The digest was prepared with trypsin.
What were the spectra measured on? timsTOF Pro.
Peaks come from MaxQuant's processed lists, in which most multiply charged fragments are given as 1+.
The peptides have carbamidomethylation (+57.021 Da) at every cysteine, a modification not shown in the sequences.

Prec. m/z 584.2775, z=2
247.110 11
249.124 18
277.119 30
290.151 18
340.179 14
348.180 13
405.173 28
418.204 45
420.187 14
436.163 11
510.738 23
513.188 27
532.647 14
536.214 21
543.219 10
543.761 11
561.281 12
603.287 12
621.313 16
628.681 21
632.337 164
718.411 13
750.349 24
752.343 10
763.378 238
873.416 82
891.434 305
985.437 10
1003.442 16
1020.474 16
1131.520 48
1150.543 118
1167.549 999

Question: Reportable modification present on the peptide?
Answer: Yes, the peptide is modified: hydroxyisobutyrylation on K5.

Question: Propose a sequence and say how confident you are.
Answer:
  FEQMK(hib)QDR (high, 90%)

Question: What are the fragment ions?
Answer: y2 at 290.151, y3 at 418.204, y4 at 632.337, y5 at 763.378, y6 at 891.434, y7 at 1020.474, y7(2+) at 510.738, b2 at 277.119, b3 at 405.173, b4 at 536.214, b5 at 750.349, y6-H2O at 873.416, y7-NH3 at 1003.442, a2 at 249.124, precursor at 1167.549

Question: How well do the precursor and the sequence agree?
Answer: The m/z calculates to 584.2768, so the error is +1.2 ppm.

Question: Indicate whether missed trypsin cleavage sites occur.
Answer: It has none.

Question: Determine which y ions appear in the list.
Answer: y2, y3, y4, y5, y6 and y7.

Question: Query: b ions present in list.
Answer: b2, b3, b4 and b5.